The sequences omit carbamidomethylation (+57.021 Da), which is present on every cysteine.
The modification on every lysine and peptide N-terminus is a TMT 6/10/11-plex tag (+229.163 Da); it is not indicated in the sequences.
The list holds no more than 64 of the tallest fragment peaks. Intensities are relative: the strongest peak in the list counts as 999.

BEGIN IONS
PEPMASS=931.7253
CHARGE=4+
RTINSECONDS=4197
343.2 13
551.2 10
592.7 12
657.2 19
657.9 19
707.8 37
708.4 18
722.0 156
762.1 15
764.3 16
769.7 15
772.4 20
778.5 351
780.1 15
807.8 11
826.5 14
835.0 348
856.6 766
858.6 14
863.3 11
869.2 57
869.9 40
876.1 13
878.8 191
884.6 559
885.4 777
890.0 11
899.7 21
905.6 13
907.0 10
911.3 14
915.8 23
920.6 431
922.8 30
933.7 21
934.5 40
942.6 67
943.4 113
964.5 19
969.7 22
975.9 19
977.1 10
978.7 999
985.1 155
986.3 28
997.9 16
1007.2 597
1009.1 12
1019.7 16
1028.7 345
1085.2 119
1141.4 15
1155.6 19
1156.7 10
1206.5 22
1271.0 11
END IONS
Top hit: LPHNATTGYEELLSEAGPAEPTDSSGALQGGLRR
Estimated confidence: 0.99
Elemental formula: C156[13C]4H256N45[15N]O56 | Precursor mass error: +0.5 ppm | Bonds covered: 10 of 33 | Protein: Protein bassoon (Bsn, O88737) | Observed mass: 3722.872 Da
Fragment ions: 707.8 y14^2+, 772.4 y15^2+, 856.6 y17^2+, 885.4 y18^2+, 920.6 y19^2+, 985.1 y20^2+, 1028.7 y21^2+, 1085.2 y22^2+, 1206.5 y24^2+, 722.0 b11^2+, 778.5 b12^2+, 835.0 b13^2+, 878.8 b14^2+, 943.4 b15^2+, 978.7 b16^2+, 1007.2 b17^2+

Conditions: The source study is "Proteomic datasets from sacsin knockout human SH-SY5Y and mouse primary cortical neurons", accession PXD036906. This one is from Mus musculus. Lysates acetone precipitated, reduced, alkylated, trypsin digested, TMT labelled and mixed, high pH reversed-phase fractionated into 24 concatenated fractions; nanoLC C18 on Orbitrap Fusion Lumos in SPS-MS3 mode. Proteins were proteolysed with trypsin. Fragmentation method: CID. Fragment m/z values are accurate only to about 0.5.